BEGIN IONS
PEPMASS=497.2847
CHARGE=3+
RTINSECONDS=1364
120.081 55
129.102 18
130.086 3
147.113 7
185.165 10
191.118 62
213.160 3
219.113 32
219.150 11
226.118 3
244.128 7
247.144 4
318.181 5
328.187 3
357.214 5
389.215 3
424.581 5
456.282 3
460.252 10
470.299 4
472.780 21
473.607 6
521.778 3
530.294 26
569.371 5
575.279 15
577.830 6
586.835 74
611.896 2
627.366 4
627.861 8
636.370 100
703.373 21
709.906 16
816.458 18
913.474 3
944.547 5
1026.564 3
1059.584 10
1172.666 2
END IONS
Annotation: 636.370 is y12^2+, 586.835 is y11^2+, 191.118 is a2, 120.081 is imm. F, 219.113 is b2, 530.294 is y10^2+, 472.780 is y9^2+, 703.373 is y7, 816.458 is y8, 129.102 is y1-H2O, 709.906 is y13^2+, 575.279 is y6, 219.150 is int. FV-CO, 1059.584 is y10, 460.252 is y5, 185.165 is int. VL-CO, 627.861 is y12-NH3^2+, 244.128 is int. DK, 147.113 is y1, 577.830 is y11-H2O^2+, 473.607 is y13^3+, 318.181 is b3, 424.581 is y12^3+, 944.547 is y9, 357.214 is int. LDK, 470.299 is int. LDKL, 247.144 is int. FV, 627.366 is y12-H2O^2+, 213.160 is int. VL, 130.086 is y1-NH3, 389.215 is y4, 521.778 is y10-NH3^2+, 328.187 is int. VLD, 456.282 is int. VLDK, 1172.666 is y11
Putative peptide: AFVLDKLKDANGAK
Match probability: 99%
Elemental formula: C67H112N18O20
Calculated monoisotopic mass: 1488.8300 Da
Precursor mass error: +1.5 ppm
Explained intensity: 97%
Backbone bonds with an ion: 11 of 13
Species: Cellulophaga lytica
Measured neutral mass: 1488.832 Da

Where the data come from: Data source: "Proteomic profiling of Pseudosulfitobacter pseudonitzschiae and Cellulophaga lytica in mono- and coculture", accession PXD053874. Organisms in this study: Cellulophaga lytica and Pseudosulfitobacter pseudonitzschiae. Conditions of this sample: material: cells from agar colonies; medium: RMAR agar (1.2% agar). Proteins were digested with trypsin. Recorded with HCD fragmentation (instrument: Orbitrap Exploris 480).